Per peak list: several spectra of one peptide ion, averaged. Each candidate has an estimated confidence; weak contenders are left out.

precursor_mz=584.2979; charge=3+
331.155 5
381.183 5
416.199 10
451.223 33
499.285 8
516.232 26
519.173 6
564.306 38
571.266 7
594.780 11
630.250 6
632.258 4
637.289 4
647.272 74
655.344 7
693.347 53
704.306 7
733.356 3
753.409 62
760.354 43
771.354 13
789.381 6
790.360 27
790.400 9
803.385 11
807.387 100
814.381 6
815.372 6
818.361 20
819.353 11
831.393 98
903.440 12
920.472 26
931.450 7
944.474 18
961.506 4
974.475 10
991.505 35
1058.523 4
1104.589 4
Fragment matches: 451.223 = y3 | 564.306 = y4 | 693.347 = y5 | 807.387 = y6 | 920.472 = y7 | 991.505 = y8 | 1104.589 = y9 | 331.155 = b3 | 516.232 = b5 | 647.272 = b6 | 760.354 = b7 | 831.393 = b8 | 416.199 = b8 2+ | 944.474 = b9 | 1058.523 = b10 | 789.381 = y6-H2O | 790.360 = y6-NH3 | 903.440 = y7-NH3 | 974.475 = y8-NH3 | 630.250 = b6-NH3 | 803.385 = a8
Top hit: KSN[Deamidated]GQMLAINEIFER (strong)
Modifications: deamidation on N3
Formula: C75H123N21O25S
Matched intensity: 76%
Cleavages seen: 9 of 14

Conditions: organism=Zea mays. Ions fragmented via CID.